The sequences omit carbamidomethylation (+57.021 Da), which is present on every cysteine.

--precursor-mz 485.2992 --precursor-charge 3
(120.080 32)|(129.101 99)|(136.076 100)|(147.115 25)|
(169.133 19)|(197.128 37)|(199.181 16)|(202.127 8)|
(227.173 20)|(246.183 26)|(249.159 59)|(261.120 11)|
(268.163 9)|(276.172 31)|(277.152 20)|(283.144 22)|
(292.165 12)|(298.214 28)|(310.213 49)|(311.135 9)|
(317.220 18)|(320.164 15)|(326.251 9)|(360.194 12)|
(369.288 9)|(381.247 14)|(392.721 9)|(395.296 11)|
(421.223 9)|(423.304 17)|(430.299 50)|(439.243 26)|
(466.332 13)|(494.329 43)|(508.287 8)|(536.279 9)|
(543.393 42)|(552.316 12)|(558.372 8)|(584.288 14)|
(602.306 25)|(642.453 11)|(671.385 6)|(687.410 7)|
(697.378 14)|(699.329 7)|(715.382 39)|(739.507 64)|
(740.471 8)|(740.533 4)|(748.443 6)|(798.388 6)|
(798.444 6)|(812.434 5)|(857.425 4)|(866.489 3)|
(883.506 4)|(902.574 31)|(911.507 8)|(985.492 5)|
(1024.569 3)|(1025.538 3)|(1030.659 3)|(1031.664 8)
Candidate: IYFKYPVILAVK
Confidence in the match: secure
Modifications: none | Chemical formula: C75H116N14O15 | Monoisotopic mass: 1452.8745 Da | Precursor error: +0.9 ppm | Bond coverage: 10 of 11 | Order not fixed by the main ion series: I1-Y2
Fragment assignments: 147.12 y1, 246.18 y2, 317.22 y3, 430.30 y4, 543.39 y5, 642.45 y6, 739.51 y7, 902.57 y8, 1030.66 y9, 277.15 b2, 552.32 b4, 715.38 b5, 812.43 b6, 911.51 b7, 1024.57 b8, 129.10 y1-H2O, 697.38 b5-H2O, 249.16 a2, 883.51 a7, 169.13 int(PV-CO), 197.13 int(PV), 276.17 int(FK), 292.17 int(KY), 298.21 int(ILA), 310.21 int(PVI), 360.19 int(YPV), 120.08 imm(F), 136.08 imm(Y)

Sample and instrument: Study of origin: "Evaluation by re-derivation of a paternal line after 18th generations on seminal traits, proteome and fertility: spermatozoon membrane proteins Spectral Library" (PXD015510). The sample derives from Oryctolagus cuniculus cuniculus. Pooled sperm membrane protein extracts resolved by 1D SDS-PAGE, 5 gel slices in-gel trypsin digested; nanoLC C18 30-min gradient on TripleTOF 5600, data-dependent acquisition for SWATH spectral library. Conditions of this sample: strain: paternal line R; material: spermatozoa. Protease: trypsin. Spectrometer: TripleTOF 5600.